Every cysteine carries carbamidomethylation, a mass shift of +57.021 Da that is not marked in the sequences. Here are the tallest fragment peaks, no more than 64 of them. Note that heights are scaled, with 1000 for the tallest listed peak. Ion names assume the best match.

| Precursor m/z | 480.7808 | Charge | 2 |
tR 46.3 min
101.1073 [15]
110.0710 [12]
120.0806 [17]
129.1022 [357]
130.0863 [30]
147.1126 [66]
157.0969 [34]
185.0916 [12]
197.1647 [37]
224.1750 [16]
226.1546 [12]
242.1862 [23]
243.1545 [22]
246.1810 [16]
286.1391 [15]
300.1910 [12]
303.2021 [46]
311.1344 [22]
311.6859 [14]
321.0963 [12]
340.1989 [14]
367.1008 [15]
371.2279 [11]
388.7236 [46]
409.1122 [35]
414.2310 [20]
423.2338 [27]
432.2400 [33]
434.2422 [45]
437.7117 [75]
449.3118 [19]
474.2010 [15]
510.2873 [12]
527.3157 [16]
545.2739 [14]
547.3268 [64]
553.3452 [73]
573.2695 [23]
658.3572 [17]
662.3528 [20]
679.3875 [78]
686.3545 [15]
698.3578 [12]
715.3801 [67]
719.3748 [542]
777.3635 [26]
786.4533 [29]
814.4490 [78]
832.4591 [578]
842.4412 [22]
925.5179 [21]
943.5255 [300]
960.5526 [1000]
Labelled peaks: y1+ (147.11) | y2+ (246.18) | y3+ (303.20) | y4+ (434.24) | y5+ (547.33) | y6+ (662.35) | y7+ (719.37) | y8+ (832.46) | b2+ (242.19) | b4+ (414.23) | b5+ (527.32) | b6+ (658.36) | b7+ (715.38) | b8+ (814.45) | y1-H2O+ (129.10) | y1-NH3+ (130.09) | b2-H2O+ (224.18) | b5-NH3+ (510.29) | b7-NH3+ (698.36) | a1+ (101.11) | a8+ (786.45) | precursor+ (960.55) | internal GV (157.10) | internal LGD (286.14)
Suggested sequence: KLGDIMGVK [secure, 99%]
Mods: none
Molecular formula: C42H77N11O12S
Monoisotopic mass: 959.5474 Da
Bonds covered: 8 of 8
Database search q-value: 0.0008
Source protein: Pre-mRNA-splicing factor ATP-dependent RNA helicase PRP16 (DHX38, Q92620)
Residues: 474-482
Organism: Homo sapiens
Order taken from the database: none

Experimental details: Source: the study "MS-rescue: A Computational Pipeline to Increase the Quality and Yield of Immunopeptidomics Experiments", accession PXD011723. Sample origin: Homo sapiens. Digestion: none; peptides measured without protease treatment. Measured on Orbitrap Fusion Lumos.